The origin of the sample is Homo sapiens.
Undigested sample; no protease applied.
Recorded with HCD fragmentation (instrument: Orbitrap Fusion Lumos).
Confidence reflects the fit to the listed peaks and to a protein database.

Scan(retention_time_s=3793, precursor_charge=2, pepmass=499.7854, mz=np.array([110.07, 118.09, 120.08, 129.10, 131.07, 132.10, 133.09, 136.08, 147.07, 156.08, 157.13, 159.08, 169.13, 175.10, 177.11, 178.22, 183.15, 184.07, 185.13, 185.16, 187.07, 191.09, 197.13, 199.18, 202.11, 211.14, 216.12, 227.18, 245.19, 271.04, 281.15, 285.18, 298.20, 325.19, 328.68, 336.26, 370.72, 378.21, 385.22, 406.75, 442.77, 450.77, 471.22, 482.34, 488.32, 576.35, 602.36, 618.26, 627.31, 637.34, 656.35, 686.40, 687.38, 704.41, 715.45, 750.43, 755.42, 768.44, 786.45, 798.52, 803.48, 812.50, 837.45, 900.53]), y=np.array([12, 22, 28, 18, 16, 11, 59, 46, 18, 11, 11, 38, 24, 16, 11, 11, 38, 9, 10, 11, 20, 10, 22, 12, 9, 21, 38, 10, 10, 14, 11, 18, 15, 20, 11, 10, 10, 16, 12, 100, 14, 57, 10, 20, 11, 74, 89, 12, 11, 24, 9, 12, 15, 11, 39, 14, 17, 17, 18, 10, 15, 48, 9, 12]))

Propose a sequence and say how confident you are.
DAPLNIRSI, probability 99%

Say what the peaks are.
y7^2	406.75
y5	602.36
y7	812.50
y6	715.45
a2	159.08
int(PLN)	325.19
b2	187.07
y1	132.10
y4	488.32
Likely interfering peptide: VPVQPPHLI, charge 2, m/z 500.30; its peaks: b2 197.13, y2 245.19, y5 576.35, y6 704.41, b7 755.42, y7 803.48, y8 900.53